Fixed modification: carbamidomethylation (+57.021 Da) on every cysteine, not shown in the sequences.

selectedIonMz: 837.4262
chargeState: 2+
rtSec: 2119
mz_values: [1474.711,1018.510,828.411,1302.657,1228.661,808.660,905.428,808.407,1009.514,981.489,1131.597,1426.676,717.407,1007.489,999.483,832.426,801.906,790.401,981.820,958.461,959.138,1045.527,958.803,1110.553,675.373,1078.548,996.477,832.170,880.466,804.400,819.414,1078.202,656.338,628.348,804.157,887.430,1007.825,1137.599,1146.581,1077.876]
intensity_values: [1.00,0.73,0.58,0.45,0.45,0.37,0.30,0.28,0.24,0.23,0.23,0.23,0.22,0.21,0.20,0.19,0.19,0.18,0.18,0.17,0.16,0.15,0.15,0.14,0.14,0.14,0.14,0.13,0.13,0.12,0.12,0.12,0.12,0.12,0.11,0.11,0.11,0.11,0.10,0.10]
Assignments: 628.348: a7, 656.338: b7, 675.373: y6, 790.401: y7, 801.906: y15²⁺, 828.411: p-H2O²⁺, 905.428: y8, 999.483: b10, 1018.510: y9, 1131.597: y10, 1302.657: y12, 1426.676: b14, 1474.711: y14
Rank 1: AKGDGNILDDLNEATK - 99%
Elemental formula: C69H116N20O28
Monoisotopic mass: 1672.8268 Da
Explained intensity: 49%
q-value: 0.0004
Neutral mass: 1672.838 Da
Peptide ends: one end was not made by the enzyme
Order not fixed by the main ion series: G3-D4, G5-N6, L11-A14, T15-K16

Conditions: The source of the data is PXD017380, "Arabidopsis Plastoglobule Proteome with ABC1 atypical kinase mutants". Sample: Arabidopsis thaliana. Conditions of this sample: strain: Col-0; time: 2.5 weeks growth; medium: soil, 16 hour photoperiod. Proteolysis: trypsin. The instrument in this experiment was Q Exactive.